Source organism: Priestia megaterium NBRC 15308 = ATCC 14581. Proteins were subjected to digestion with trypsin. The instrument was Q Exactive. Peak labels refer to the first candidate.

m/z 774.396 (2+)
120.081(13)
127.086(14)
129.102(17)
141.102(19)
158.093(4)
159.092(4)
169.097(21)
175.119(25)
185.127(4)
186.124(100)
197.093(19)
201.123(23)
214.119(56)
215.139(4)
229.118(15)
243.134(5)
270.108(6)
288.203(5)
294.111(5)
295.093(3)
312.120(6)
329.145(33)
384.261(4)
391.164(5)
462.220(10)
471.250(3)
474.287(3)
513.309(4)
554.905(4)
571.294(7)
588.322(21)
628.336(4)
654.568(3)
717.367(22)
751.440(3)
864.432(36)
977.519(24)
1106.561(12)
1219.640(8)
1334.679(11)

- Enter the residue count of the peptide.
  Residue count: 12.

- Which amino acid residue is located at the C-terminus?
  Residue: arginine (R).

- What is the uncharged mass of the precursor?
  1546.777 Da = 2 × (m/z − 1.00728).

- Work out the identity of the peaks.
  175.119 y1 | 288.203 y2 | 474.287 y3 | 588.322 y4 | 717.367 y5 | 864.432 y6 | 977.519 y7 | 1106.561 y8 | 1219.640 y9 | 1334.679 y10 | 214.119 b2 | 329.145 b3 | 158.093 y1-NH3 | 571.294 y4-NH3 | 197.093 b2-NH3 | 312.120 b3-NH3 | 186.124 a2 | 201.123 internal-DL-CO | 215.139 internal-LE-CO | 229.118 internal-DL | 243.134 internal-LE | 391.164 internal-FEN | 120.081 Imm-F | 159.092 Imm-W

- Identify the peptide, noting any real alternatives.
  NVDLELFENWLR
Match probability: 0.99
Lower-ranked matches: -

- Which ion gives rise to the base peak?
  Ion a2 is the peak at m/z 186.124: the first 2 residues (NV), charge 1+, minus CO.

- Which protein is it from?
  Uncharacterized protein (BG04_4306, A0A0B6AI25), residues 227 to 238.

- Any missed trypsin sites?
  Zero missed sites.